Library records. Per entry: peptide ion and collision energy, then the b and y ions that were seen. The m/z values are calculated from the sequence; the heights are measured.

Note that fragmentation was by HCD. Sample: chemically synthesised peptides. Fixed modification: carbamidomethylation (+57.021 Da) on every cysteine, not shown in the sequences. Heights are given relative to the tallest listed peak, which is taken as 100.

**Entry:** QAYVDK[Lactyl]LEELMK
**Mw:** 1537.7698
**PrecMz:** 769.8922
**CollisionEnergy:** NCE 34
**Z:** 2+
# m/z;Int.;Annotation
147.113;79.25;y(1)
200.103;56.25;b(2)
278.153;44.56;y(2)
363.166;66.36;b(3)
391.237;43.07;y(3)
520.280;51.61;y(4)
649.323;54.44;y(5)
762.407;47.71;y(6)
962.523;43.26;y(7)
1077.550;100.00;y(8)
1176.618;63.04;y(9)
1339.681;49.61;y(10)

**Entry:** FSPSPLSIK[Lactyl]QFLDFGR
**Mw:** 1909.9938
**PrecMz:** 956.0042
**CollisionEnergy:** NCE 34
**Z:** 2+
# m/z;Int.;Annotation
175.119;13.67;y(1)
232.140;13.20;y(2)
235.108;8.15;b(2)
332.160;3.11;b(3)
379.209;72.90;y(3)
419.193;3.65;b(4)
494.236;17.26;y(4)
541.785;2.72;y(8)++
598.327;2.22;y(9)++
607.320;15.69;y(5)
746.912;27.47;y(12)++
754.388;29.35;y(6)
790.428;3.20;y(13)++
829.445;1.84;b(8)
838.954;3.20;y(14)++
882.447;36.65;y(7)
1082.563;85.60;y(8)
1195.647;41.50;y(9)
1282.679;100.00;y(10)
1395.763;20.94;y(11)
1492.816;78.08;y(12)
1579.848;19.87;y(13)
1676.901;12.94;y(14)

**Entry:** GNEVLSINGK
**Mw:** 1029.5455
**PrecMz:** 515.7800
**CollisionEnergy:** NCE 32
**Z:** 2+
# m/z;Int.;Annotation
147.113;20.06;y(1)
172.072;56.10;b(2)
204.134;14.95;y(2)
259.650;0.72;y(5)++
301.114;75.15;b(3)
318.177;25.88;y(3)
400.183;10.58;b(4)
431.261;15.15;y(4)
487.269;6.61;y(9)++
518.293;58.84;y(5)
631.377;100.00;y(6)
730.446;34.89;y(7)
859.488;16.44;y(8)

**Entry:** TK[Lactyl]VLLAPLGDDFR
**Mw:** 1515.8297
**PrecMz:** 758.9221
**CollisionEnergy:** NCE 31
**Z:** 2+
# m/z;Int.;Annotation
175.119;39.45;y(1)
302.171;75.24;b(2)
322.187;51.17;y(2)
401.239;91.99;b(3)
410.203;1.67;y(7)++
437.214;11.21;y(3)
502.264;2.70;y(9)++
514.324;38.77;b(4)
609.263;1.68;y(5)
627.408;3.36;b(5)
722.347;14.71;y(6)
819.400;100.00;y(7)
890.437;90.53;y(8)
1003.521;54.83;y(9)
1116.605;81.49;y(10)
1215.673;52.05;y(11)

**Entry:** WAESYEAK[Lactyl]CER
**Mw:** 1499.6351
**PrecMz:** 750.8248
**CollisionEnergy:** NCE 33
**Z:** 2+
# m/z;Int.;Annotation
175.119;87.16;y(1)
258.124;100.00;b(2)
304.162;21.23;y(2)
387.166;30.03;b(3)
432.698;14.20;y(6)++

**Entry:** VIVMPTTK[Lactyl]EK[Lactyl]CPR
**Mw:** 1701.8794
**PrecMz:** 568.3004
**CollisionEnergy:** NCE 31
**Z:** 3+
# m/z;Int.;Annotation
175.119;32.10;y(1)
213.160;100.00;b(2)
272.172;31.45;y(2)
312.228;19.53;b(3)
432.202;8.59;y(3)
443.269;5.84;b(4)
481.242;3.17;y(6)++
540.321;2.11;b(5)

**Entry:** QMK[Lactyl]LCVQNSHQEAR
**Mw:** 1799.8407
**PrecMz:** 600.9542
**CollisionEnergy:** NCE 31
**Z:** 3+
# m/z;Int.;Annotation
175.119;49.17;y(1)
246.156;100.00;y(2)
260.106;49.73;b(2)
287.157;1.59;b(4)++
320.662;25.93;y(5)++
364.178;22.52;y(6)++
375.199;30.91;y(3)
421.199;15.72;y(7)++
460.222;23.71;b(3)
485.228;36.65;y(8)++
503.257;74.56;y(4)
534.763;44.09;y(9)++
573.307;14.61;b(4)
640.316;62.60;y(5)
713.832;1.79;b(11)++
727.348;63.23;y(6)
733.337;1.18;b(5)
841.391;74.37;y(7)
969.450;60.21;y(8)
1068.518;28.12;y(9)

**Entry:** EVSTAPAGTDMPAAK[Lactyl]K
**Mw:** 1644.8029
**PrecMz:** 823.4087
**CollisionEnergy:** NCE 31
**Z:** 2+
# m/z;Int.;Annotation
147.113;5.38;y(1)
229.118;14.33;b(2)
316.150;4.43;b(3)
347.229;10.13;y(2)
417.198;2.71;b(4)
418.266;6.54;y(3)
488.235;6.41;b(5)
489.303;0.40;y(4)
579.795;33.72;y(11)++
585.288;0.67;b(6)
586.356;29.57;y(5)
615.313;5.69;y(12)++
656.325;1.51;b(7)
665.837;0.42;y(13)++
709.353;0.34;y(14)++
717.396;21.39;y(6)
814.394;1.12;b(9)
832.423;4.59;y(7)
929.421;0.53;b(10)
933.471;6.23;y(8)
990.492;21.02;y(9)
1061.530;12.98;y(10)
1158.582;100.00;y(11)
1229.620;11.56;y(12)
1330.667;3.43;y(13)
1417.699;2.98;y(14)

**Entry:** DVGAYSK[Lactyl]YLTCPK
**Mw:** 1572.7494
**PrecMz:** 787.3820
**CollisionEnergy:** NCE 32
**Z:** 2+
# m/z;Int.;Annotation
147.113;27.95;y(1)
215.103;49.58;b(2)
244.166;53.47;y(2)
272.124;100.00;b(3)
343.161;44.53;b(4)
391.199;0.48;y(6)++
491.257;2.08;y(7)++
535.264;20.08;b(9)++
651.824;1.02;y(10)++
729.869;9.20;y(12)++
781.391;13.18;y(6)
793.373;1.33;b(7)
1359.661;3.99;y(11)

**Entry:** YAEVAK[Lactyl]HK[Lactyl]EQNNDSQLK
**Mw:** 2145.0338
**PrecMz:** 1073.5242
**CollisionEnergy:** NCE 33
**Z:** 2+
# m/z;Int.;Annotation
147.113;33.33;y(1)
235.108;72.75;b(2)
260.197;53.91;y(2)
364.150;100.00;b(3)
388.255;18.85;y(3)
463.219;35.08;b(4)
475.287;69.38;y(4)
590.314;19.81;y(5)
704.357;15.81;y(6)
706.842;20.78;y(11)++
734.372;14.73;b(6)
806.900;24.74;y(12)++
818.400;27.25;y(7)
871.431;45.36;b(7)
891.953;16.82;y(14)++
946.459;28.03;y(8)
1071.547;30.05;b(8)
1075.501;59.96;y(9)
1200.589;38.67;b(9)
1275.618;61.33;y(10)
1328.648;29.79;b(10)
1412.676;57.47;y(11)
1556.734;18.76;b(12)

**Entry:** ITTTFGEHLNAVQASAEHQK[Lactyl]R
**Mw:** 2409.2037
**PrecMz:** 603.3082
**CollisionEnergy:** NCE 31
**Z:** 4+
# m/z;Int.;Annotation
175.119;100.00;y(1)
215.139;72.12;b(2)
316.187;3.48;b(3)
320.680;15.71;y(4)++
420.720;4.22;y(6)++
464.236;16.47;y(7)++
499.754;29.08;y(8)++
500.759;2.98;b(9)++
503.294;10.76;y(3)
554.289;15.55;y(14)+++
563.784;5.60;y(9)++
597.303;10.12;y(15)+++
613.318;7.16;y(10)++
640.353;16.26;y(4)
665.333;16.22;y(17)+++
679.333;1.53;b(19)+++
699.015;2.03;y(18)+++
705.858;12.40;y(12)++
732.698;16.35;y(19)+++
762.400;9.89;y(13)++
766.380;10.46;y(20)+++
821.415;1.00;b(16)++
830.929;8.20;y(14)++
840.432;6.04;y(6)
887.426;0.88;b(8)
923.961;6.31;y(16)++
927.464;29.03;y(7)
997.496;5.69;y(17)++
1000.510;13.66;b(9)
1048.019;9.79;y(18)++
1098.543;2.91;y(19)++
1126.560;11.42;y(9)
1225.628;1.39;y(10)
1410.708;0.66;y(12)
1412.717;1.28;b(13)

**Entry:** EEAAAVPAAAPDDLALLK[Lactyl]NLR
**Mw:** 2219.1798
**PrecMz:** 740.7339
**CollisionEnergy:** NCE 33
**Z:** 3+
# m/z;Int.;Annotation
175.119;13.76;y(1)
259.092;11.80;b(2)
288.203;7.72;y(2)
330.130;15.20;b(3)
358.227;3.67;y(5)++
401.167;16.61;b(4)
402.246;24.23;y(3)
414.769;3.33;y(6)++
472.204;28.93;b(5)
571.272;29.64;b(6)
602.362;55.47;y(4)
670.383;9.37;y(11)++
705.901;3.96;y(12)++
715.446;57.13;y(5)
739.362;6.22;b(8)
810.399;4.94;b(9)
825.465;9.70;y(15)++
828.530;57.23;y(6)
881.436;5.13;b(10)
899.567;61.13;y(7)
1012.651;16.86;y(8)
1127.678;18.52;y(9)
1242.705;13.28;y(10)
1339.758;100.00;y(11)
1392.664;1.97;b(15)
1410.795;9.52;y(12)
1481.832;8.33;y(13)
1552.869;3.85;y(14)
1649.922;2.06;y(15)

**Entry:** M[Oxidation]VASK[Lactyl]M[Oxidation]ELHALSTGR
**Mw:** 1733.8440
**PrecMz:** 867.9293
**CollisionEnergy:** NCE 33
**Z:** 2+
# m/z;Int.;Annotation
175.119;30.13;y(1)
232.140;13.65;y(2)
247.111;54.20;b(2)
318.148;58.54;b(3)
333.188;22.02;y(3)
405.180;8.48;b(4)
420.220;71.09;y(4)
533.304;51.42;y(5)
565.785;4.08;y(10)++
604.341;77.78;y(6)
605.296;3.69;b(5)
665.843;6.59;y(11)++
709.359;14.10;y(12)++
741.400;100.00;y(7)
744.877;22.69;y(13)++
794.412;5.18;y(14)++
854.484;40.77;y(8)
881.374;4.86;b(7)
983.527;44.65;y(9)
1130.562;26.32;y(10)
1330.678;8.20;y(11)
1417.710;21.09;y(12)
1488.748;16.89;y(13)